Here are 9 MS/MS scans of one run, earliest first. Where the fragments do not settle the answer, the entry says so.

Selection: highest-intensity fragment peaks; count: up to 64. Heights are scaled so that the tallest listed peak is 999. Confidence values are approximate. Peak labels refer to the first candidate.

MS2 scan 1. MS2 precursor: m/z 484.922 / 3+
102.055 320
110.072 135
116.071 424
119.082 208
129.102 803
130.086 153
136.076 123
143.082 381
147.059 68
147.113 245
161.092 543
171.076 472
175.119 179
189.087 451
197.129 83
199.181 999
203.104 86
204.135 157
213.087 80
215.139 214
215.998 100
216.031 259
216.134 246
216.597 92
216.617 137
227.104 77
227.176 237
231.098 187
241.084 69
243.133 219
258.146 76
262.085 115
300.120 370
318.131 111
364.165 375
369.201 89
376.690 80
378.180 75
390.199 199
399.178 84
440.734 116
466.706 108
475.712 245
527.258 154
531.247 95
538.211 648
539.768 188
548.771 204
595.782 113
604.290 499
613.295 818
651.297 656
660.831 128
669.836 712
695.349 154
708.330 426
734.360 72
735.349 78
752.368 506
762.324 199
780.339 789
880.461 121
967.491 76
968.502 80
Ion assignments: 147.113: y_1 +K; 390.199: y_3 +NE; 527.258: y_4 +H; 695.349: y_6 +PA; 752.368: y_7 +G; 376.690: y_7(2+); 880.461: y_8 +K; 440.734: y_8(2+); 967.491: y_9 +S; 548.771: y_10(2+) +E; 613.295: y_11(2+) +E; 669.836: y_12(2+) +L; 227.176: b_2 +IL; 129.102: y_1-H2O; 130.086: y_1-NH3; 258.146: y_2-H2O; 734.360: y_7-H2O; 735.349: y_7-NH3; 539.768: y_10-H2O(2+); 604.290: y_11-H2O(2+); 660.831: y_12-H2O(2+); 199.181: a_2; 102.055: immonium E; 110.072: immonium H; 968.502: y_9 13C
Best hit: ILEESKGPAHNEK selected as M+1 (confident)
Calculated monoisotopic mass: 1450.7416 Da; Measured neutral mass: 1451.744 Da (M+1 peak)

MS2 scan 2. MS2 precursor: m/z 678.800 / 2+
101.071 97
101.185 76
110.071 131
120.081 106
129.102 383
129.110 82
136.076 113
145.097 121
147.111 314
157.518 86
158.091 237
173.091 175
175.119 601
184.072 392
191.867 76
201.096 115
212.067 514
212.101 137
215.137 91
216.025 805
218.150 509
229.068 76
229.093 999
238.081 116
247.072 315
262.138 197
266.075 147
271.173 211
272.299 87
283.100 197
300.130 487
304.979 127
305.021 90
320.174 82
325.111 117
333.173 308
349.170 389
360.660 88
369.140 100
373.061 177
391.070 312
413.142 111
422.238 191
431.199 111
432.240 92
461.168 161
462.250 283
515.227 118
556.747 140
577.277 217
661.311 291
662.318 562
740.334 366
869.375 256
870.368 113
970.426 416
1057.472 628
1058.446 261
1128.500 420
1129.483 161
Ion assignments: no assignments
Best hit: none found
Measured neutral mass: 1355.585 Da

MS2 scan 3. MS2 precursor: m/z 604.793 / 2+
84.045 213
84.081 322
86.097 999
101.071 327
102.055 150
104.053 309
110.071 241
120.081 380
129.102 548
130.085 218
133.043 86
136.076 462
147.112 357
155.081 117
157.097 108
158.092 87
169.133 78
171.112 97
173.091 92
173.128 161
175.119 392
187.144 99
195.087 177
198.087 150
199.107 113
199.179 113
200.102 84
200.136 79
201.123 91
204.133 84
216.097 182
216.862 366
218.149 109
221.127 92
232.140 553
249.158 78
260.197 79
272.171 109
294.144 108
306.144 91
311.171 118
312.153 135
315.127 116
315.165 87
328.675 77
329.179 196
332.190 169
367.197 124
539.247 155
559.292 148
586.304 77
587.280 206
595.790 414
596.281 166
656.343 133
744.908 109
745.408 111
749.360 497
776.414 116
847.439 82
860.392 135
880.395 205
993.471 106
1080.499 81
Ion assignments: 147.112: y_1 +K; 218.149: y_2 +A; 332.190: y_3 +N; 749.360: y_7; 880.395: y_8 +M; 993.471: y_9 +L; 1080.499: y_10 +S; 216.097: b_2 +QS; 329.179: b_3 +L; 129.102: y_1-H2O; 130.085: y_1-NH3; 200.136: y_2-H2O; 201.123: y_2-NH3; 315.165: y_3-NH3; 198.087: b_2-H2O; 311.171: b_3-H2O; 312.153: b_3-NH3; 101.071: a_1; 595.790: precursor-H2O(2+); 596.281: precursor-NH3(2+); 84.045: immonium Q-NH3; 84.081: immonium K-NH3; 86.097: immonium L/I; 104.053: immonium M; 133.043: immonium C(cam)
Best hit: QSLMGC(+57.02)SINAK (confident)
Calculated monoisotopic mass: 1207.5689 Da; Measured neutral mass: 1207.571 Da

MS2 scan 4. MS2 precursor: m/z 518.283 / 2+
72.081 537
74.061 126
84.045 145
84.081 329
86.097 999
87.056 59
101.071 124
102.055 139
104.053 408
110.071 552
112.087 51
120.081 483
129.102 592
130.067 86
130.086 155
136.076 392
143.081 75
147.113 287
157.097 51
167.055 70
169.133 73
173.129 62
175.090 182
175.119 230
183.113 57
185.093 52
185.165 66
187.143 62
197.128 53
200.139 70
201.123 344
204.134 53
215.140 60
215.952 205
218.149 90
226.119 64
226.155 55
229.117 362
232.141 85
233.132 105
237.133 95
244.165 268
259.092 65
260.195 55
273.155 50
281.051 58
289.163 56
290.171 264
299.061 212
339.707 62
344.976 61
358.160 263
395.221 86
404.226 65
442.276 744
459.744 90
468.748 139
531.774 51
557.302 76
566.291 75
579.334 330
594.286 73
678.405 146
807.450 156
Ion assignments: no assignments
Best hit: unassigned
Measured neutral mass: 1034.551 Da

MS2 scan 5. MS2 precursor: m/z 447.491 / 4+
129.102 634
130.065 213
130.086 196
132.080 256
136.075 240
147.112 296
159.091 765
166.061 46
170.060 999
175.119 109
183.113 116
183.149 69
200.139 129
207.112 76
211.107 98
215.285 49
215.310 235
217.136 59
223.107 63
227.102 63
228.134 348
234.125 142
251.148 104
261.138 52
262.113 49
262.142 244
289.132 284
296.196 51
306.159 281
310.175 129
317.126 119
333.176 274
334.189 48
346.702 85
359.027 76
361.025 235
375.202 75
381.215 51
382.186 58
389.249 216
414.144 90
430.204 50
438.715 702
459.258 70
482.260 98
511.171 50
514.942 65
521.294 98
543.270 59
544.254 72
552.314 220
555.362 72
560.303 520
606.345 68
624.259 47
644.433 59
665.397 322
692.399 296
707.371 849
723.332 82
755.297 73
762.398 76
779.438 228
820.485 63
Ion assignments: 147.112: y_1 +K; 310.175: y_2 +Y; 381.215: y_3 +A; 482.260: y_4 +T; 692.399: y_6 +PL; 346.702: y_6(2+); 820.485: y_7 +K; 514.942: y_13(3+); 382.186: b_3 +MLH; 755.297: b_6 +ED(+14.02)D; 129.102: y_1-H2O; 130.086: y_1-NH3; 217.136: a_2; 136.075: immonium Y
Best hit: MLHED(+14.02)DVIKPLTAYK (doubtful); alternatively MLHEDD(+14.02)VIKPLTAYK (doubtful); alternatively MLHE(+14.02)DDVIKPLTAYK (doubtful)
Localization is not certain.
Measured neutral mass: 1785.935 Da

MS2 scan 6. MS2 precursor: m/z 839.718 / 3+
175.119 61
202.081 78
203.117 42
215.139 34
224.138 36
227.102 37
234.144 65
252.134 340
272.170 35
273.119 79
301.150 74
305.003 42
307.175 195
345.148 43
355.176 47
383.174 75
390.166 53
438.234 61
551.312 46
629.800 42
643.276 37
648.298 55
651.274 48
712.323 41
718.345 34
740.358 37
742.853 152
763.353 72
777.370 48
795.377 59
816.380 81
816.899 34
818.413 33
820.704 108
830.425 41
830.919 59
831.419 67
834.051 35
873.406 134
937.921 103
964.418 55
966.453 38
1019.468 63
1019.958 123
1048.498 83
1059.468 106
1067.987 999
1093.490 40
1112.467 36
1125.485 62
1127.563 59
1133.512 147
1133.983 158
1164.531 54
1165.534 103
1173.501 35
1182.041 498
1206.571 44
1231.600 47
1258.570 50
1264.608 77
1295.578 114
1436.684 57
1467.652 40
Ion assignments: 175.119: y_1 +R; 272.170: y_2 +P; 629.800: y_11(2+); 742.853: y_13(2+) +PE; 816.380: y_14(2+) +F; 873.406: y_15(2+) +N; 937.921: y_16(2+) +E; 1019.468: y_17(2+) +Y; 1067.987: y_18(2+) +P; 1133.512: y_19(2+) +M; 1182.041: y_20(2+) +P; 820.704: y_21(3+) +P; 252.134: b_3 +GPP; 383.174: b_4 +M; 1467.652: y_13-NH3; 1059.468: y_18-NH3(2+); 1173.501: y_20-NH3(2+); 1112.467: b_10-H2O; 224.138: a_3; 834.051: precursor-NH3(3+); 227.102: internal PE; 390.166: internal PYE; 651.274: internal PYENF
Best hit: GPPMPYENFPEPSEESASE(+14.02)RPR (doubtful); alternatively GPPMPYENFPEPSE(+14.02)ESASERPR (doubtful); alternatively GPPMPYENFPEPSEE(+14.02)SASERPR (doubtful); alternatively GPPMPYENFPEPSEESASER(+14.02)PR (doubtful)
Localization is not certain.
Measured neutral mass: 2516.132 Da

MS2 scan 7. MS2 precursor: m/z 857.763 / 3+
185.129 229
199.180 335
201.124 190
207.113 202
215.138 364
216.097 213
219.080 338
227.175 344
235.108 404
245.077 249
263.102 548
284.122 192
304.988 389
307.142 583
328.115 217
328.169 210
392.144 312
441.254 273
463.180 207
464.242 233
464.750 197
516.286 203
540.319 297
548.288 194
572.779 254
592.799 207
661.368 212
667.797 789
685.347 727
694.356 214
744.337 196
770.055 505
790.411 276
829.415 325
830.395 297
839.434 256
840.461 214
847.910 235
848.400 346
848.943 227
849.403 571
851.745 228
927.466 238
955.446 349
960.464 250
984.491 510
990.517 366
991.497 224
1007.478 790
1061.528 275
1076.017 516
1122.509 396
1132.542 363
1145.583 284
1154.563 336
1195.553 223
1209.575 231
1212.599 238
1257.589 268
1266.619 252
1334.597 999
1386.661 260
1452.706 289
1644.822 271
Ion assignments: 307.142: y_2 +C(+57.02)K; 548.288: y_4 +QL; 661.368: y_5 +I; 790.411: y_6 +E; 927.466: y_7 +H; 464.242: y_7(2+); 984.491: y_8 +G; 592.799: y_10(2+) +SL; 990.517: y_17(2+); 770.055: y_20(3+) +EAQ; 263.102: b_2 +FN(+0.98); 392.144: b_3 +E; 463.180: b_4 +A; 848.400: b_7 +QTR; 572.779: b_10(2+) +PQA; 1386.661: b_12 +LE; 955.446: b_17(2+); 1076.017: b_19(2+) +IQ; 1212.599: b_21(2+) +LC(+57.02); 1145.583: y_20-H2O(2+); 235.108: a_2; 851.745: precursor-NH3(3+); 849.403: b_7 13C
Best hit: FN(+0.98)EAQTRPQALESLGHEIQLC(+57.02)K selected as M+1 (fairly confident)
Calculated monoisotopic mass: 2569.2595 Da; Measured neutral mass: 2570.267 Da (M+1 peak)

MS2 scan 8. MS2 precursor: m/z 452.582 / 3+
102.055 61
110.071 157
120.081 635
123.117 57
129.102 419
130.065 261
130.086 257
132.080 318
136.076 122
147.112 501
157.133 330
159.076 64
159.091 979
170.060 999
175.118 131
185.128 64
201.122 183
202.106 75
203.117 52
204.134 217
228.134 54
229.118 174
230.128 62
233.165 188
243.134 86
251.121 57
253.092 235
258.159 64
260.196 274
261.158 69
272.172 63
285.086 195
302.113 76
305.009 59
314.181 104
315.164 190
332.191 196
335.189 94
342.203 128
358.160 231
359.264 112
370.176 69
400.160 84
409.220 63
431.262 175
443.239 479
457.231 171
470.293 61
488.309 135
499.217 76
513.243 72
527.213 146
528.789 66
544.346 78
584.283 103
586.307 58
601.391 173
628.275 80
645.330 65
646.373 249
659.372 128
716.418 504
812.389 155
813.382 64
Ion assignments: no assignments
Best hit: no confident match
Measured neutral mass: 1354.724 Da

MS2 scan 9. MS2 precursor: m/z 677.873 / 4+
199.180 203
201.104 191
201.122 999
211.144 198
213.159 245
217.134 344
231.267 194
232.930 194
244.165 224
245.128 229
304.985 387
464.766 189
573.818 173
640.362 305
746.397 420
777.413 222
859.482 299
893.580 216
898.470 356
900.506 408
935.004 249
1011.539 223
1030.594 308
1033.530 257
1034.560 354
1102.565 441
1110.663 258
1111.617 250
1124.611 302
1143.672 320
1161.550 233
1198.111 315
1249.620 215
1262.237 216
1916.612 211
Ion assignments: 746.397: y_6; 859.482: y_7 +I; 1102.565: y_9 +NE; 1249.620: y_10 +F; 935.004: y_15(2+); 1198.111: y_21(2+); 201.122: b_2 +SI
Best hit: SIIGN(+0.98)GVVVHIQQLFNEIEENVKK (leaning); alternatively SIIGNGVVVHIQ(+0.98)QLFNEIEENVKK (doubtful); alternatively SIIGNGVVVHIQQ(+0.98)LFNEIEENVKK (doubtful)
Measured neutral mass: 2707.463 Da

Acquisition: Peptides were generated by digestion with trypsin. Spectra were recorded on Q Exactive HF-X using HCD fragmentation.